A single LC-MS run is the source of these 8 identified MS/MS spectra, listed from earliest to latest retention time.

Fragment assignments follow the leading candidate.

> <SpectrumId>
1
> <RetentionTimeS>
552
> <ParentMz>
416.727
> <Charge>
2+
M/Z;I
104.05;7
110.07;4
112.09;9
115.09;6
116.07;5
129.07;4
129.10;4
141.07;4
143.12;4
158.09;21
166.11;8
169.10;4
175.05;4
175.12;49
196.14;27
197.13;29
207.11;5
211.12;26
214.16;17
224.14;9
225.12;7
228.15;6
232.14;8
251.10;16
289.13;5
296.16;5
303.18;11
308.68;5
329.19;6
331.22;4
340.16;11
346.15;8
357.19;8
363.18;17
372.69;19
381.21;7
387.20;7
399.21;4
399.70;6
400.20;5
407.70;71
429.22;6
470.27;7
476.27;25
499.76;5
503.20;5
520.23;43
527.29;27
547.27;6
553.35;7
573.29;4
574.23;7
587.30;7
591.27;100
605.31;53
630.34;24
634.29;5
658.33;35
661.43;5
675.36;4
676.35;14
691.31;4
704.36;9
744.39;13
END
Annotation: 175.12 is y1; 363.18 is y3; 476.27 is y4; 605.31 is y5; 381.21 is y6++; 228.15 is b2; 357.19 is b3; 470.27 is b4; 527.29 is b5; 658.33 is b6; 158.09 is y1-NH3; 289.13 is y2-NH3; 346.15 is y3-NH3; 587.30 is y5-H2O; 744.39 is y6-NH3; 372.69 is y6-NH3++; 211.12 is b2-NH3; 340.16 is b3-NH3; 329.19 is a3; 630.34 is a6; 104.05 is immonium M; 112.09 is immonium R-NH3
Best match: ARELGMR
Certainty: near certain
Modifications: none; Chemical formula: C33H61N13O10S; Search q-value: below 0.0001; Precursor neutral mass: 831.439 Da

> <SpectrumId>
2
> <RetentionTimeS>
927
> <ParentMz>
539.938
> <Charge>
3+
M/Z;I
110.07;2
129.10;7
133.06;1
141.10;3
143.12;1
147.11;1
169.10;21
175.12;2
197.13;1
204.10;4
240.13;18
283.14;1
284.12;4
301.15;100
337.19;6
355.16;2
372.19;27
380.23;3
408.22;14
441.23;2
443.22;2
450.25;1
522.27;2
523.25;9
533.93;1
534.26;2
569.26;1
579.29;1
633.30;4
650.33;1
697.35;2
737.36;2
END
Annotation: 175.12 is y1; 450.25 is y3; 579.29 is y4; 737.36 is y6; 569.26 is y9++; 633.30 is y10++; 697.35 is y11++; 441.23 is b7++; 197.13 is a2; 533.93 is precursor-H2O+++; 534.26 is precursor-NH3+++
Best match: [-17.0265]-QIKQREDSAEQFR
Certainty: very likely
Modifications: cyclisation to pyroglutamate on the N-terminus; Chemical formula: C68H108N22O24; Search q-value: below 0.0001; Precursor neutral mass: 1616.792 Da

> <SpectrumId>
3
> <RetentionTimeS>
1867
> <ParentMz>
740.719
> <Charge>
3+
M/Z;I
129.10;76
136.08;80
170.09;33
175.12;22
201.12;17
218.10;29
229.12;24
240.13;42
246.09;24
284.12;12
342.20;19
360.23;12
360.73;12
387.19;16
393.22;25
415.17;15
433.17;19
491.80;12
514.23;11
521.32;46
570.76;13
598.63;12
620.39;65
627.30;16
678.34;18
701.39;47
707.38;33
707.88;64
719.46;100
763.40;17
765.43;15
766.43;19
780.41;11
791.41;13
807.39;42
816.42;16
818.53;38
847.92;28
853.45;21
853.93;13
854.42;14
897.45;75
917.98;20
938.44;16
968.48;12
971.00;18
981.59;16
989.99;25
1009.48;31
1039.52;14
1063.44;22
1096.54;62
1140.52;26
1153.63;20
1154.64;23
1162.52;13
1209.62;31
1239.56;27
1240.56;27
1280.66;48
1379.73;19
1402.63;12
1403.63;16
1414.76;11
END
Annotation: 175.12 is y1; 393.22 is y3; 521.32 is y4; 620.39 is y5; 719.46 is y6; 360.23 is y6++; 818.53 is y7; 981.59 is y8; 1153.63 is y10; 707.38 is y12++; 387.19 is b4; 678.34 is b6; 807.39 is b7; 1239.56 is b11; 1402.63 is b12; 763.40 is y13-NH3++; 240.13 is b3-H2O; 433.17 is int(PYGD); 136.08 is immonium Y; 1154.64 is y10 isotope; 1240.56 is b11 isotope; 1403.63 is b12 isotope
Best match: GSLEKYEPYGDYVVVKFAR
Certainty: near certain
Modifications: none; Chemical formula: C104H154N24O30; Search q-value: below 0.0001; Precursor neutral mass: 2219.135 Da
Apparently also in the isolation window: DLLMAEYDKMPR (2+), giving 229.12 is b2; 342.20 is b3; 938.44 is y7; 1009.48 is y8; 1140.52 is y9

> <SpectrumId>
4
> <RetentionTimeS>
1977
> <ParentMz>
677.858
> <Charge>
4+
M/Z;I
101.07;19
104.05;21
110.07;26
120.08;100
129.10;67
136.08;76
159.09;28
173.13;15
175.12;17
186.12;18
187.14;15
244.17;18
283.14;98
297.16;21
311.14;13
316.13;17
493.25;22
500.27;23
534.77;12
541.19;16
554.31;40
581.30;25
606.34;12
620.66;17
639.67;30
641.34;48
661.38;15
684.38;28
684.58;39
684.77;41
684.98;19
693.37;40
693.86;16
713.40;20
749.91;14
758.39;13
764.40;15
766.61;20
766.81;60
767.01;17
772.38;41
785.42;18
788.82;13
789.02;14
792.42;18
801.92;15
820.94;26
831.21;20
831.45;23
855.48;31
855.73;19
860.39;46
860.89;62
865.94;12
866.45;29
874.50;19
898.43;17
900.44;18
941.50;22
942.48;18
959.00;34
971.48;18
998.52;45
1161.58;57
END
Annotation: 175.12 is y1; 554.31 is y5; 641.34 is y6; 772.38 is y7; 900.44 is y8; 971.48 is y9; 534.77 is y10++; 998.52 is y19++; 713.40 is b7; 693.37 is b13++; 749.91 is b14++; 500.27 is b14+++; 785.42 is b15++; 820.94 is b16++; 101.07 is a2; 297.16 is int(PAQ); 104.05 is immonium M
Best match: AGRTDVLKVMNEAIAAPAQMSPNAPR
Certainty: very likely
Modifications: none; Chemical formula: C114H194N36O36S2; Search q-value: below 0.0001; Precursor neutral mass: 2707.403 Da

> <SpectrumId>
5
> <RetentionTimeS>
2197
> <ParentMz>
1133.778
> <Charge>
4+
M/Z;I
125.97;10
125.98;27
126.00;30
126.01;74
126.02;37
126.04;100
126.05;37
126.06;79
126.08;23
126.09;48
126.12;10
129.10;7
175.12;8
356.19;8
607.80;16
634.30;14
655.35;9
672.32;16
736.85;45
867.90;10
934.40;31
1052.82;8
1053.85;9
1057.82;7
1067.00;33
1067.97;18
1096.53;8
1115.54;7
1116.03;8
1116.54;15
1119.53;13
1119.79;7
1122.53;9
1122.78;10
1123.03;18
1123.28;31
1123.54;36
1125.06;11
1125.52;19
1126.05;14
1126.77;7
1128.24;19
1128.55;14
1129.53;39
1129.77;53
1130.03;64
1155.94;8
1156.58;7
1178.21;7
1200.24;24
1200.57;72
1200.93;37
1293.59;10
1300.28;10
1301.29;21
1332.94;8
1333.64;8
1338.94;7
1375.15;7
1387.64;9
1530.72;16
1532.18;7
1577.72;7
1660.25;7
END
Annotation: 175.12 is y1; 655.35 is y6; 607.80 is y11++; 672.32 is y12++; 736.85 is y13++; 867.90 is y15++; 1200.57 is y20++; 1057.82 is y27+++; 1200.24 is y31+++; 1300.28 is y34+++; 1119.53 is y39++++; 634.30 is b6; 934.40 is b9; 1067.00 is b20++; 1123.54 is b21++; 1530.72 is b27++; 356.19 is y3-NH3; 1577.72 is y27-NH3++; 1129.53 is precursor-NH3++++; 1119.79 is y39++++ isotope; 1129.77 is precursor-NH3++++ isotope; 1130.03 is precursor-NH3++++ 2nd isotope
Best match: GFASRDGQDTVNLPGNRMTDIYFIEFDEEGRMSQPNAPTR
Certainty: very likely
Modifications: none; Chemical formula: C193H295N57O66S2; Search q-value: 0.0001; Precursor neutral mass: 4531.083 Da

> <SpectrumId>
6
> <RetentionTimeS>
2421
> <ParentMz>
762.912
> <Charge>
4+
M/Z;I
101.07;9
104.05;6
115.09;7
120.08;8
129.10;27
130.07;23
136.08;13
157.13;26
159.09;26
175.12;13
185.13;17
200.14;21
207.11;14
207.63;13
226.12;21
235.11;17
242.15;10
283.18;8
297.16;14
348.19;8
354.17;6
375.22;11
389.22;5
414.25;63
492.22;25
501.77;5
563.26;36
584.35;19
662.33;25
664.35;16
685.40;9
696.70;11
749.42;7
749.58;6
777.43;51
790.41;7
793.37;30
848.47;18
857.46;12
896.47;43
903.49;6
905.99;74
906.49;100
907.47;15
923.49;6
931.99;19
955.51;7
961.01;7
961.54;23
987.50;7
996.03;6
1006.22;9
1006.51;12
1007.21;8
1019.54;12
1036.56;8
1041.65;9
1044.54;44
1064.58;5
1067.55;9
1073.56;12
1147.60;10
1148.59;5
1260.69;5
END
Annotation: 175.12 is y1; 492.22 is y4; 563.26 is y5; 662.33 is y6; 793.37 is y7; 1019.54 is y9; 1147.60 is y10; 896.47 is y15++; 931.99 is y16++; 664.35 is y17+++; 1044.54 is y18++; 696.70 is y18+++; 955.51 is y25+++; 185.13 is b2; 777.43 is b7; 389.22 is b7++; 848.47 is b8; 987.50 is y17-NH3++; 157.13 is a2; 207.11 is int(YA-CO); 226.12 is int(PQ); 235.11 is int(YA); 242.15 is int(QL); 283.18 is int(PGK); 297.16 is int(PQA); 348.19 is int(YAL); 101.07 is immonium Q; 104.05 is immonium M; 120.08 is immonium F; 136.08 is immonium Y
Best match: LAPGKFYALPQAPQQYKQLLMVAGMER
Certainty: near certain
Modifications: none; Chemical formula: C140H222N36O36S2; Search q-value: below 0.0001; Precursor neutral mass: 3047.619 Da

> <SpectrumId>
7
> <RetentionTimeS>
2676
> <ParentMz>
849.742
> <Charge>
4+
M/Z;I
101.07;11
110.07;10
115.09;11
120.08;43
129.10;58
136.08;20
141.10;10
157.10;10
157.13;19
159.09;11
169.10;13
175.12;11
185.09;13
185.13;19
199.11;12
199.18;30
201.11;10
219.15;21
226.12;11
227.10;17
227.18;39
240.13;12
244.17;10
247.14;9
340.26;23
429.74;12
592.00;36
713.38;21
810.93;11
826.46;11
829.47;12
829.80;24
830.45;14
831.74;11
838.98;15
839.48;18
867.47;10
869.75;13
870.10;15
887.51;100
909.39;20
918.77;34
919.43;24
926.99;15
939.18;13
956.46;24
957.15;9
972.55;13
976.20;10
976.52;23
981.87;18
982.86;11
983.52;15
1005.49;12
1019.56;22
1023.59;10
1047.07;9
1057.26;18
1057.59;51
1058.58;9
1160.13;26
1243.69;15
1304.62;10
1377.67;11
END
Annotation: 175.12 is y1; 838.98 is y16++; 887.51 is y17++; 592.00 is y17+++; 972.55 is y19++; 1243.69 is y24++; 829.47 is y24+++; 939.18 is y27+++; 981.87 is y28+++; 1019.56 is y29+++; 1057.26 is y30+++; 227.18 is b2; 340.26 is b3; 199.18 is a2; 101.07 is immonium Q; 120.08 is immonium F; 829.80 is y24+++ isotope; 839.48 is y16++ isotope; 1057.59 is y30+++ isotope
Best match: ILLLQDTLPDKTTGLPGGTGSAIARELLTKFR
Certainty: very likely
Modifications: none; Chemical formula: C152H259N41O46; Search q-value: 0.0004; Precursor neutral mass: 3394.939 Da

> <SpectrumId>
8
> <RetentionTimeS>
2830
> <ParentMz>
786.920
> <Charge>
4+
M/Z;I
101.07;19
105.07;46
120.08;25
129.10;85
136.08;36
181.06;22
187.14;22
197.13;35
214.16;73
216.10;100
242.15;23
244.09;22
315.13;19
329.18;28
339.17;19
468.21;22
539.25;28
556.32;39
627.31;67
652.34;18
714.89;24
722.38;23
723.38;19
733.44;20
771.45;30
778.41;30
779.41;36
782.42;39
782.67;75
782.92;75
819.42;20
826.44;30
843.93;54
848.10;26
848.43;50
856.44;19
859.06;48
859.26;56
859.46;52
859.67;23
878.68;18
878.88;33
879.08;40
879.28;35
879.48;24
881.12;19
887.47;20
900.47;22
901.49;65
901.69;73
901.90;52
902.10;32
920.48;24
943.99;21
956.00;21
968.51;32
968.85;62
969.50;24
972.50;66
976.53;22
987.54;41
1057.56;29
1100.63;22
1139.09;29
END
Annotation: 556.32 is y5; 771.45 is y7; 987.54 is y9; 1100.63 is y10; 714.89 is y13++; 779.41 is y14++; 843.93 is y15++; 900.47 is y16++; 943.99 is y17++; 972.50 is y18++; 1057.56 is y20++; 1139.09 is y21++; 887.47 is y25+++; 968.51 is y27+++; 242.15 is b2; 920.48 is b26+++; 339.17 is b3-NH3; 468.21 is b4-NH3; 539.25 is b5-NH3; 652.34 is b6-NH3; 722.38 is b7-H2O; 723.38 is b7-NH3; 101.07 is a1; 214.16 is a2; 782.42 is precursor-H2O++++; 782.67 is precursor-NH3++++; 315.13 is int(NEA); 136.08 is immonium Y; 782.92 is precursor-NH3++++ isotope; 968.85 is y27+++ isotope
Best match: QINEALAKYGIGSIEEAEQLCLSKGINPR
Certainty: near certain
Modifications: none; Chemical formula: C136H226N38O45S; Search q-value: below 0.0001; Precursor neutral mass: 3143.651 Da

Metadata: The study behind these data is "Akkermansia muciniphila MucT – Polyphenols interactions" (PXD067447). The biological source of the sample is Akkermansia muciniphila ATCC BAA-835. Experimental condition: strain: MucT (ATCC BAA-835); material: cells; medium: basal medium; treatment: vehicle control; time: 21 h. Cleaved with trypsin. Acquisition details: instrument Orbitrap Exploris 480, fragmentation HCD.